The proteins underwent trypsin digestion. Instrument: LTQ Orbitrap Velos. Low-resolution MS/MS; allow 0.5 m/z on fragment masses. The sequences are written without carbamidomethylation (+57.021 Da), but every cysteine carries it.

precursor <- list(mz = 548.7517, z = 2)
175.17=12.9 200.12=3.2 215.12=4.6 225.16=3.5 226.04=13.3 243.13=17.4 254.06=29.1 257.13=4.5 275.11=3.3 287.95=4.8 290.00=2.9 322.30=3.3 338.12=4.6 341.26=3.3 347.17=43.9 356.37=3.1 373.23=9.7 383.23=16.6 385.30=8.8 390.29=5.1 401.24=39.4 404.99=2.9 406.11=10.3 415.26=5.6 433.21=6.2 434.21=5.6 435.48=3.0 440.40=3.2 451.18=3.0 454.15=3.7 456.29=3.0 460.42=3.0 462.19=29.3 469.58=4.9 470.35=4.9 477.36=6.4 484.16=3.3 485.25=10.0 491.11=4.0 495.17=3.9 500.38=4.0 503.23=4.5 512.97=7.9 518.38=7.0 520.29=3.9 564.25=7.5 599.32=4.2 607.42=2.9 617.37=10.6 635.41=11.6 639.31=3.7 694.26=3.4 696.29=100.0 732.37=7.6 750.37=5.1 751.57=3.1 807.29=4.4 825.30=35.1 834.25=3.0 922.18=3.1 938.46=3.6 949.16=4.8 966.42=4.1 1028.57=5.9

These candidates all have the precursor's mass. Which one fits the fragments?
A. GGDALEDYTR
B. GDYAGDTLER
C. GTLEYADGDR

GTLEYADGDR, candidate C. Looking at matched b and y ions, we get 4 for A, 4 for B and 15 for C.

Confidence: confident, 99%
Explained peaks:
  175.17 y1 +R
  347.17 y3 +GD
  462.19 y4 +D
  696.29 y6 +YA
  825.30 y7 +E
  938.46 y8 +L
  401.24 b4
  564.25 b5 +Y
  635.41 b6 +A
  750.37 b7 +D
  254.06 b3-H2O
  383.23 b4-H2O
  617.37 b6-H2O
  732.37 b7-H2O
  373.23 a4